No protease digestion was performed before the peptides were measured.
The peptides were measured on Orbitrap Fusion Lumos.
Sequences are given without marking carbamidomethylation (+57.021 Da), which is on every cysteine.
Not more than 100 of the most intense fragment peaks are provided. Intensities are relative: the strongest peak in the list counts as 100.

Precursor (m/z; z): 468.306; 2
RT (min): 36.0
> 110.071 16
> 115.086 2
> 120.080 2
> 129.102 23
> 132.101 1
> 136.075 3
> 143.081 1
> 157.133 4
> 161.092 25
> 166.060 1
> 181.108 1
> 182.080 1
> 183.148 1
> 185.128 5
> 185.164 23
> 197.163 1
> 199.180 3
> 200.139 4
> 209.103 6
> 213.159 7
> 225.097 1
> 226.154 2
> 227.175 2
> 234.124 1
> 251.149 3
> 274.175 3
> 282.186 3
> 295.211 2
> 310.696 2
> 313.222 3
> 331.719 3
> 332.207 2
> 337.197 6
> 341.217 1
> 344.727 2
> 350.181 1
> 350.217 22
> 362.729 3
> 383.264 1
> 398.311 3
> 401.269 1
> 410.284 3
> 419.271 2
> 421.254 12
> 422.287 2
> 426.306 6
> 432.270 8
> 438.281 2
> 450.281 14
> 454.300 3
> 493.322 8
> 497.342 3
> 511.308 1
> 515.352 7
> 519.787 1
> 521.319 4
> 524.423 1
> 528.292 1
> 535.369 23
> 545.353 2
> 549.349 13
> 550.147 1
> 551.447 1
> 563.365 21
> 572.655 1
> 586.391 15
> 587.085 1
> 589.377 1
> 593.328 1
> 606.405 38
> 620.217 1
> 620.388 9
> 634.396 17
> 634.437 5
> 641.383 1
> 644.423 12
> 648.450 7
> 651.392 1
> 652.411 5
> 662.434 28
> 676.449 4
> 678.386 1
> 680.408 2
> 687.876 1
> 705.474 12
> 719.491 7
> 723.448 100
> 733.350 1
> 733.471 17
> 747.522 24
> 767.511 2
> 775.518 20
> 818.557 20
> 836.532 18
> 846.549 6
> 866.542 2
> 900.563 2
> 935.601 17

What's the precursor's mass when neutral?
Using (m/z − 1.00728) × 2, the mass is 934.597 Da.

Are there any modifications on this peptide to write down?
No.

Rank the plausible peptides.
  VLHAKIIAA	99%

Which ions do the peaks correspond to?
110.071 -> imm(H); 143.081 -> y2-H2O; 157.133 -> int IA-CO; 161.092 -> y2; 181.108 -> int HA-CO; 185.128 -> int IA; 185.164 -> a2; 199.180 -> int II-CO; 200.139 -> int AK; 209.103 -> int HA; 213.159 -> b2; 227.175 -> int II; 251.149 -> int LH; 274.175 -> y3; 313.222 -> int AKI; 331.719 -> b6++; 332.207 -> b3-H2O; 337.197 -> int HAK; 350.217 -> b3; 421.254 -> b4; 426.306 -> int AKII; 450.281 -> int LHAK; 515.352 -> y5; 549.349 -> b5; 586.391 -> y6; 634.437 -> a6; 644.423 -> b6-H2O; 662.434 -> b6; 723.448 -> y7; 747.522 -> a7; 775.518 -> b7; 818.557 -> a8; 836.532 -> y8; 846.549 -> b8; 935.601 -> p

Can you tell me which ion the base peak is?
Peak at m/z 723.448, assigned y7: the last 7 residues (HAKIIAA), charge 1+.